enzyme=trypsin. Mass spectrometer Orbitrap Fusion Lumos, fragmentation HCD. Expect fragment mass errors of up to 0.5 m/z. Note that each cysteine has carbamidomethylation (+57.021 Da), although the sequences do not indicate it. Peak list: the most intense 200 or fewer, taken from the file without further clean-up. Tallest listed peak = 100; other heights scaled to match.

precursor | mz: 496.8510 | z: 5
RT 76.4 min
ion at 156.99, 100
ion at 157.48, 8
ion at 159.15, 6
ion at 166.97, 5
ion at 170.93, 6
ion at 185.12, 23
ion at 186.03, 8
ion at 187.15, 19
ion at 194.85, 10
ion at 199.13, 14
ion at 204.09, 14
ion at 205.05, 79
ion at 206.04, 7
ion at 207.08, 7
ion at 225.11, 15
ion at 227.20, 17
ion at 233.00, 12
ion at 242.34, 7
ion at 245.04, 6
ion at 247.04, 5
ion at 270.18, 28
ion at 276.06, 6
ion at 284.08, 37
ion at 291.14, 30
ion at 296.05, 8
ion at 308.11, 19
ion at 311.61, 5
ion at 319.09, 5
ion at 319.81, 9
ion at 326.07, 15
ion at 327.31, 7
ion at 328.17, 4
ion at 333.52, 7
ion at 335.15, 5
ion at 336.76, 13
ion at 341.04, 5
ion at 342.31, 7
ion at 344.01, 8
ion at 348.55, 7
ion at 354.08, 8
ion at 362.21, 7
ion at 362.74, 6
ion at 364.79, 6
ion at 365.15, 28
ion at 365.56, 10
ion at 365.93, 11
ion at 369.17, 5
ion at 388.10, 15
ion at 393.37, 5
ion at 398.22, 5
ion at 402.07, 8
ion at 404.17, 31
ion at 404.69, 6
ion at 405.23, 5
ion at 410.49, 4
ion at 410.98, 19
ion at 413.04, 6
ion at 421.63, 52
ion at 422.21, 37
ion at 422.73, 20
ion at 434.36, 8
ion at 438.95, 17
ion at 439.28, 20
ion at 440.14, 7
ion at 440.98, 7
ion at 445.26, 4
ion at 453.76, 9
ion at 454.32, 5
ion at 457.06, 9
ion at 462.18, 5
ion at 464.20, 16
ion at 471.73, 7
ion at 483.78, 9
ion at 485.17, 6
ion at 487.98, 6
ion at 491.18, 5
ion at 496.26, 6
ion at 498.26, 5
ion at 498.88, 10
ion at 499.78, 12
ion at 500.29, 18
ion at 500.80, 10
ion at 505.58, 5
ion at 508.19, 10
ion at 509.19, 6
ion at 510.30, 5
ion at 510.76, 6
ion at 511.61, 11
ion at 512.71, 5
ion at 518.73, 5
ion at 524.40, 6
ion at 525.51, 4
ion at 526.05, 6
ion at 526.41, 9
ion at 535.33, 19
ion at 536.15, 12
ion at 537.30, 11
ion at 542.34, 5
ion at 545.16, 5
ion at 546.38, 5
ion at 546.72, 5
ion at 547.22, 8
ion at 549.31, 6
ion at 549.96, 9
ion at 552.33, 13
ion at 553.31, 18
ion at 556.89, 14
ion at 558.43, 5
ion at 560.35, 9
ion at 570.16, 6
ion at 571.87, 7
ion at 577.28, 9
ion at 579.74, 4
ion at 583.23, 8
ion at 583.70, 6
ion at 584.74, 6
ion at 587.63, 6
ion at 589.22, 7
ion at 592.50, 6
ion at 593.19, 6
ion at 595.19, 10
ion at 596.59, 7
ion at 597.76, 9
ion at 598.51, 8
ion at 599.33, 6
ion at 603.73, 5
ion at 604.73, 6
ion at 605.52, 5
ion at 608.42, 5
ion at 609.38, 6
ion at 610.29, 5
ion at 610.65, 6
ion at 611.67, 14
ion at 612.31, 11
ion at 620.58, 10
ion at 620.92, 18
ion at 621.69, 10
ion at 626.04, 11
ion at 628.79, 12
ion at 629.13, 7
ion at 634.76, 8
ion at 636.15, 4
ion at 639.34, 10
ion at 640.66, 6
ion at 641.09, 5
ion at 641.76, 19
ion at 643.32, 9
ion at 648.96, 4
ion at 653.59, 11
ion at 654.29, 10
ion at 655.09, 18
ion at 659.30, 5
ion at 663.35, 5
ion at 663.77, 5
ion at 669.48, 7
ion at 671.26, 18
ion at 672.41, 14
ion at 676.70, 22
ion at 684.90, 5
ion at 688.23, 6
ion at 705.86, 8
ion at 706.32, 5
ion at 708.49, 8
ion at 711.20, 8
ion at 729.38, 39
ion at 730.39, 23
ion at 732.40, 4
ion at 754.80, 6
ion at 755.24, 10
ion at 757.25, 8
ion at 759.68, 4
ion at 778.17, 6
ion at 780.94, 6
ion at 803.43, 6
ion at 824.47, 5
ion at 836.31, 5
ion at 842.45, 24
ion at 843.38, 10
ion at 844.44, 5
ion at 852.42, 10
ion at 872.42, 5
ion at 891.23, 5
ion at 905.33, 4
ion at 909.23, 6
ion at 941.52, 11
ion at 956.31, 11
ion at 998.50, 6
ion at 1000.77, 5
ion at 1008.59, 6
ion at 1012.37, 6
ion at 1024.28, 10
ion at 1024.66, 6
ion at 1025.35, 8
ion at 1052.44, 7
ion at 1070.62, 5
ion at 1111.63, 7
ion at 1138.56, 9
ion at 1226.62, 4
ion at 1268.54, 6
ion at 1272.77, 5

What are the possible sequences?
TMDADHSKSPEGLLGVLGHMLSGK
How sure: near certain, 99%

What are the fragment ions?
187.15 (y2-NH3), 204.09 (y2), 205.05 (a2), 233.00 (b2), 291.14 (y3), 365.15 (y7++), 404.17 (y4), 421.63 (y8++), 499.78 (y10++), 535.33 (y5), 628.79 (b12++), 671.26 (b6), 729.38 (y7), 730.39 (y7 13C), 824.47 (y8-H2O), 842.45 (y8), 843.38 (y8 13C), 941.52 (y9), 998.50 (y10), 1111.63 (y11)

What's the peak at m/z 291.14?
The annotation at m/z 291.14 is y3, which stands for the last 3 residues (SGK), charge 1+.

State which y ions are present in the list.
y2, y3, y4, y5, y7, y8, y9, y10 and y11.

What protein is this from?
Mediator of RNA polymerase II transcription subunit 24 (MED24, O75448), residues 423 to 446.